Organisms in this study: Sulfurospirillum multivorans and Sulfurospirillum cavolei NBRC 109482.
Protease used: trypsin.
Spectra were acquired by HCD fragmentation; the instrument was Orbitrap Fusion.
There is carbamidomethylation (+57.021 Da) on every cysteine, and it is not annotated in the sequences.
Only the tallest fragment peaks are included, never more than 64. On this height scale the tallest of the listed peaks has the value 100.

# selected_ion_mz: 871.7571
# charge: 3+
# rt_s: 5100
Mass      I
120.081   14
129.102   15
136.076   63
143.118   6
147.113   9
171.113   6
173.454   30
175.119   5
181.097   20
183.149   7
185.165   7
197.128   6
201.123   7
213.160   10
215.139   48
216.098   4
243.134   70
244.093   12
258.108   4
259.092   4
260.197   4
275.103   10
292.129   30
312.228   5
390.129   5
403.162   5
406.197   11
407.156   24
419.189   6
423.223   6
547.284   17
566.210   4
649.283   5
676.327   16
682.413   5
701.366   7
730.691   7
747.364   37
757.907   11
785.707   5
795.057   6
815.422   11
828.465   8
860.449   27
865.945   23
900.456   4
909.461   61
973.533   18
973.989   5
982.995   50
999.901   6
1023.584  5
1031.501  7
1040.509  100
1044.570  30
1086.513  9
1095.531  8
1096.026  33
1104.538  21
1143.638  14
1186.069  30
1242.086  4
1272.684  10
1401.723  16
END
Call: LEYQDFSTDIEEVALLAEKRED
Estimated confidence: very strong, 99%
PTMs: none | Calculated monoisotopic mass: 2612.2494 Da | Error: +0.0 ppm | Matched intensity: 80% | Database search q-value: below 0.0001 | Taxon: Sulfurospirillum multivorans | Precursor neutral mass: 2612.249 Da | Order not fixed by the main ion series: L1-E2, R20-D22
Assigned peaks: imm(F) = 120.081 | imm(Y) = 136.076 | int. VA-28 = 143.118 | int. VA = 171.113 | a2 = 215.139 | int. QD-28 = 216.098 | b2 = 243.134 | int. QD = 244.093 | int. EE = 259.092 | int. YQ = 292.129 | b3 = 406.197 | int. YQD = 407.156 | y3 = 419.189 | y4 = 547.284 | b5 = 649.283 | y5 = 676.327 | y12^2 = 701.366 | y6 = 747.364 | y13^2 = 757.907 | y14^2 = 815.422 | y7 = 860.449 | y15^2 = 865.945 | y16-18^2 = 900.456 | y16^2 = 909.461 | y8 = 973.533 | y17-18^2 = 973.989 | y17^2 = 982.995 | y18-18^2 = 1031.501 | y18^2 = 1040.509 | y9 = 1044.570 | y19-18^2 = 1095.531 | y19-17^2 = 1096.026 | y19^2 = 1104.538 | y10 = 1143.638 | y20^2 = 1186.069 | y21-17^2 = 1242.086 | y11 = 1272.684 | y12 = 1401.723